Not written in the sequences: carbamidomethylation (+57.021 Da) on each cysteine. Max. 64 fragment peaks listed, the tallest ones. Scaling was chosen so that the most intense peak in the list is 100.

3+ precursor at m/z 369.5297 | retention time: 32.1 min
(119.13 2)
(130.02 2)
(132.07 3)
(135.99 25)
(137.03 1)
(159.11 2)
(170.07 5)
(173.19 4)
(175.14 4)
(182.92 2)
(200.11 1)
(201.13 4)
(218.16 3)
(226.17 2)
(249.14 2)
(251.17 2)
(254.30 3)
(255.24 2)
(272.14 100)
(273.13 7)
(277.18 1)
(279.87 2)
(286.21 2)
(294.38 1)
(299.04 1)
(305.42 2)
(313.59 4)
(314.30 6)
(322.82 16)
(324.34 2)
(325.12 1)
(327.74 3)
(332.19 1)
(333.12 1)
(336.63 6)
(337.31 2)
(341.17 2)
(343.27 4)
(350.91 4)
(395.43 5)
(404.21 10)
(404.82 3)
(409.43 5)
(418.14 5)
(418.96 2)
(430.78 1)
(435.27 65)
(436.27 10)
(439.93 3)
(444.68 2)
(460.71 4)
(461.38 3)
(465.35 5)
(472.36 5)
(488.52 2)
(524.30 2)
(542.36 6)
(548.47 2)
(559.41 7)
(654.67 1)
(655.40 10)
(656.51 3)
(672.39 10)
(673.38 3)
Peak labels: 175.14 [y1] | 272.14 [y2] | 435.27 [y3] | 548.47 [y4] | 343.27 [b2] | 472.36 [b3] | 559.41 [b4] | 672.39 [b5] | 655.40 [b5-17] | 135.99 [imm(Y)] | 436.27 [y3 isotope] | 656.51 [b5-17 isotope] | 673.38 [b5 isotope]
Putative IDs:
- WRESLYPR (prob. 0.99)
PTMs: none; Chemical formula: C51H75N15O13; Calculated monoisotopic mass: 1105.5669 Da; Mass error: +0.4 ppm; Bonds covered: 6 of 7; From protein: Serpin domain-containing protein (JEQ12_008023, A0A835ZX46); Position in protein: 281-288; Order not shown by the fragments: W1-R2

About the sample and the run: Sample from Ovis aries. Conditions of this sample: strain: Ile-de-France; material: granulosa cells from preovulatory follicles; fraction: gel band 2. Proteolysis: trypsin. Mass spectrometer: LTQ Orbitrap Velos. The fragment scans are low resolution (about ±0.5 m/z).